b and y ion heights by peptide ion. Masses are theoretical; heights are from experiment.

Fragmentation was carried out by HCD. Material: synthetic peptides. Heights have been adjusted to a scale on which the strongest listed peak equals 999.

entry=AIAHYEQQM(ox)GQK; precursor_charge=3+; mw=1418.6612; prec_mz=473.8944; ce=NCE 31
"peak_mz","INTENSITY","annotation"
"147.113","240","y1"
"185.128","360","b2"
"332.193","400","y3"
"393.224","130","b4"
"407.198","110","b7++"
"479.228","470","y4"
"556.288","90","b5"
"582.759","400","y9++"
"607.287","270","y5"
"618.277","999","y10++"
"674.819","280","y11++"
"685.330","330","b6"
"735.345","180","y6"
"813.389","150","b7"
"864.388","150","y7"
"941.448","90","b8"
"1027.451","460","y8"

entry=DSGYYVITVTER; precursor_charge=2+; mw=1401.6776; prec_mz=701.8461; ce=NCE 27
"peak_mz","INTENSITY","annotation"
"175.119","50","y1"
"203.066","60","b2"
"260.088","160","b3"
"304.162","30","y2"
"405.209","150","y3"
"423.151","230","b4"
"504.278","120","y4"
"586.214","210","b5"
"605.325","609","y5"
"685.283","150","b6"
"718.409","949","y6"
"798.367","40","b7"
"817.478","809","y7"
"980.541","999","y8"
"1143.604","50","y9"
"1200.626","100","y10"

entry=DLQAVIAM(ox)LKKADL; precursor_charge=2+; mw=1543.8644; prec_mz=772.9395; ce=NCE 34
"peak_mz","INTENSITY","annotation"
"132.102","20","y1"
"229.118","360","b2"
"247.129","40","y2"
"318.166","10","y3"
"357.177","789","b3"
"428.214","999","b4"
"446.261","240","y4"
"453.260","20","y8++"
"509.802","40","y9++"
"527.282","320","b5"
"559.336","40","y10++"
"574.356","190","y5"
"594.855","50","y11++"
"640.366","60","b6"
"649.879","80","b12++"
"658.884","90","y12++"
"687.440","100","y6"
"707.392","50","b13++"
"711.404","50","b7"
"715.426","20","y13++"
"834.475","90","y7"
"858.439","20","b8"
"905.512","290","y8"
"1018.597","290","y9"
"1117.665","140","y10"
"1188.702","150","y11"
"1316.761","20","y12"

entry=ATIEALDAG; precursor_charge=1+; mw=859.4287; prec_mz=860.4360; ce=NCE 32
"peak_mz","INTENSITY","annotation"
"147.076","57","y2"
"173.092","207","b2"
"262.103","138","y3"
"286.176","172","b3"
"375.187","69","y4"
"415.219","999","b4"
"446.225","69","y5"
"486.256","746","b5"
"575.267","34","y6"
"599.340","126","b6"
"714.367","126","b7"

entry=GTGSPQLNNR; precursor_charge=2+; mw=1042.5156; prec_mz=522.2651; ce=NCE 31
"peak_mz","INTENSITY","annotation"
"159.076","150","b2"
"175.119","150","y1"
"289.162","50","y2"
"303.130","160","b4"
"322.677","10","y5++"
"371.204","969","y6++"
"403.205","210","y3"
"414.720","80","y7++"
"493.754","30","y9++"
"516.289","280","y4"
"644.347","140","y5"
"741.400","999","y6"
"828.432","50","y7"
"885.454","240","y8"

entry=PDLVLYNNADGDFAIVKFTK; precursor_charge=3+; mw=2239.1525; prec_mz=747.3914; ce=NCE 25
"peak_mz","INTENSITY","annotation"
"147.113","40","y1"
"213.087","470","b2"
"248.160","50","y2"
"326.171","679","b3"
"368.242","30","y6++"
"395.229","100","y3"
"403.760","30","y7++"
"425.239","529","b4"
"477.295","120","y8++"
"523.324","100","y4"
"534.808","10","y9++"
"538.324","290","b5"
"563.319","110","y10++"
"620.832","40","y11++"
"622.392","140","y5"
"656.351","60","y12++"
"701.387","180","b6"
"713.372","100","y13++"
"735.476","120","y6"
"770.394","320","y14++"
"806.513","120","y7"
"815.430","50","b7"
"851.925","719","y15++"
"908.467","999","y16++"
"929.473","50","b8"
"953.582","90","y8"
"958.002","360","y17++"
"1000.510","20","b9"
"1014.544","270","y18++"
"1047.531","20","b19++"
"1068.609","20","y9"
"1072.057","150","y19++"
"1115.537","30","b10"
"1125.630","90","y10"
"1240.657","120","y11"
"1287.585","80","b12"
"1311.694","30","y12"
"1425.737","20","y13"
"1505.691","20","b14"
"1539.780","10","y14"

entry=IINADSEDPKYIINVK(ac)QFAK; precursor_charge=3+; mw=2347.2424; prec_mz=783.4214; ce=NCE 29
"peak_mz","INTENSITY","annotation"
"147.113","50","y1"
"218.150","60","y2"
"227.175","330","b2"
"341.218","160","b3"
"365.218","90","y3"
"412.255","40","b4"
"493.277","80","y4"
"527.282","40","b5"
"663.382","180","y5"
"697.414","20","y11++"
"745.940","629","y12++"
"762.451","100","y6"
"803.454","40","y13++"
"858.384","40","b8"
"867.975","30","y14++"
"876.494","250","y7"
"911.491","180","y15++"
"969.004","280","y16++"
"989.578","230","y8"
"1004.523","260","y17++"
"1061.544","999","y18++"
"1102.662","160","y9"
"1118.086","150","y19++"
"1246.595","50","b11"
"1265.725","130","y10"
"1359.679","20","b12"
"1393.820","20","y11"
"1490.873","160","y12"
"1605.900","10","y13"